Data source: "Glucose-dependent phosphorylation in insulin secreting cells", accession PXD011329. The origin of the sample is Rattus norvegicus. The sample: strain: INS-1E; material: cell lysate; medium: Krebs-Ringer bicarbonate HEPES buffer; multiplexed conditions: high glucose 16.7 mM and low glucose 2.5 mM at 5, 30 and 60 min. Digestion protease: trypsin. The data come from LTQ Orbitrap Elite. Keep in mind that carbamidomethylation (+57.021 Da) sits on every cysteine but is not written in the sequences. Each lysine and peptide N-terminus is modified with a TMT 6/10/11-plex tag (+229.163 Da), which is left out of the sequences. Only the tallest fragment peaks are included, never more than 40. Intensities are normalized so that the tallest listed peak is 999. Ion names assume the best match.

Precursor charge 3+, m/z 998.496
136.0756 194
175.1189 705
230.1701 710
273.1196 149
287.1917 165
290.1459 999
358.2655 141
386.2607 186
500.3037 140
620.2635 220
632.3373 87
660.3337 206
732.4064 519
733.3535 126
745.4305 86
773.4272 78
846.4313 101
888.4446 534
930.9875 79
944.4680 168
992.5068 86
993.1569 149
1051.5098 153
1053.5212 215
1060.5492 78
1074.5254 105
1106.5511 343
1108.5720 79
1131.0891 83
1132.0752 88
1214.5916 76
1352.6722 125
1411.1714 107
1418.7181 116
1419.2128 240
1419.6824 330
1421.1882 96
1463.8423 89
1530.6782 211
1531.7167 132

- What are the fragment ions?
  y1 +R 175.1189, y2 +D 290.1459, y6 620.2635, y7 +I 733.3535, y8 +L 846.4313, y10 +PY 1106.5511, y11 2+ +K 732.4064, y17 2+ 1053.5212, b1 +G 287.1917, b2 +V 386.2607, b3 +N 500.3037, b4 +C 660.3337, b6 +ID 888.4446, b7 +Y 1051.5098, b12 1530.6782, b13 2+ +K 944.4680, b15 2+ +PY 1074.5254, b21 2+ 1352.6722, y2-NH3 273.1196, a2 358.2655, a4 632.3373, immonium Y 136.0756, whole tag 230.1701

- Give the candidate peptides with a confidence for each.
  GVNCIDYYSGGDKPYLISGADDR
Certainty: secure
Other possibilities: -

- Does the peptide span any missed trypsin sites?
  Zero.

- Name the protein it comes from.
  Coatomer subunit beta' (Copb2, O35142), residues 187 to 209.

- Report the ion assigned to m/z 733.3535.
  The peak at m/z 733.3535 is the ion y7, which here means the last 7 residues (ISGADDR), charge 1+.